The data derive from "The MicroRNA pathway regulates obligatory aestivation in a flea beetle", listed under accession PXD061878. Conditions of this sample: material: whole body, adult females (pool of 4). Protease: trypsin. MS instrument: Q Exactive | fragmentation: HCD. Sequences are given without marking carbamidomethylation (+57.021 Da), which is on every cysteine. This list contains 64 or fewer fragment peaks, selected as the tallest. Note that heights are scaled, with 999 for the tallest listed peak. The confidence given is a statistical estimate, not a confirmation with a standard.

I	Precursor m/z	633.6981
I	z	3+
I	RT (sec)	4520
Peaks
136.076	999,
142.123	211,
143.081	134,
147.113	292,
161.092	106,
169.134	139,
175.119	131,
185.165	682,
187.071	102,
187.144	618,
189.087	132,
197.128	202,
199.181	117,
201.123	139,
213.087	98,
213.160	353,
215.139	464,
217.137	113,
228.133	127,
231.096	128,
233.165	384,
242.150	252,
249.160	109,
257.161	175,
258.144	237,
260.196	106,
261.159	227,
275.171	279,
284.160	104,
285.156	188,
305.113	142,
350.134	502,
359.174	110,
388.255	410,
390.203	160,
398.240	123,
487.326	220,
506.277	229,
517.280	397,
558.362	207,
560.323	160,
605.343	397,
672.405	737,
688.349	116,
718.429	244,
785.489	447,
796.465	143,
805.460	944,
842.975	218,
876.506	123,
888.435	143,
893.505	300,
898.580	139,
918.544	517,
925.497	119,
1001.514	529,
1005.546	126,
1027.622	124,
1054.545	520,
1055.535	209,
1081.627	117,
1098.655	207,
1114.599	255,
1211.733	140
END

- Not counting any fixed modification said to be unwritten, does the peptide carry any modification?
  Nope.

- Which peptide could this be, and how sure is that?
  {"ITETDKLAEIINAVIQK": "99%"}

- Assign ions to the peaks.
    147.113 y1
  275.171 y2
  388.255 y3
  487.326 y4
  558.362 y5
  672.405 y6
  785.489 y7
  898.580 y8
  1027.622 y9
  1098.655 y10
  1211.733 y11
  842.975 y15^2+
  893.505 y16^2+
  215.139 b2
  688.349 b6
  1001.514 b9
  1114.599 b10
  257.161 y2-H2O
  258.144 y2-NH3
  1081.627 y10-NH3
  197.128 b2-H2O
  605.343 b11-H2O^2+
  187.144 a2
  285.156 internal NAV
  398.240 internal INAV

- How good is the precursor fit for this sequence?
  Calc. m/z 633.6981, error 0.0 ppm.